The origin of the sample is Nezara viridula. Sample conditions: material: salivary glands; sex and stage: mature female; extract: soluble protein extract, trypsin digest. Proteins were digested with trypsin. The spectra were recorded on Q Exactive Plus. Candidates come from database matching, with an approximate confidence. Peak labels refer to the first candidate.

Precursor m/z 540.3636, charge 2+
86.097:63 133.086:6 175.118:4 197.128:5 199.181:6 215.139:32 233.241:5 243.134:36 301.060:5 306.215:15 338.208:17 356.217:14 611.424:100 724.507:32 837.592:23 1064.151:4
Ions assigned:
mz,ion
175.118,y(1) +R
611.424,y(5)
306.215,y(5)++
724.507,y(6) +L
837.592,y(7) +I
243.134,b(2) +EL
356.217,b(3) +I
338.208,b(3)-H2O
215.139,a(2)
86.097,Imm-L/I
First choice: ELILPLIIR
Estimated probability: 99%
Lower-ranked matches: none
Mods: none | Theoretical neutral mass: 1078.7114 Da | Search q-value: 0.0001 | From protein: DEP domain-containing protein (NEZAVI_LOCUS15802, A0A9P0HVP7) | Protein's organism: Nezara viridula | Measured neutral mass: 1078.713 Da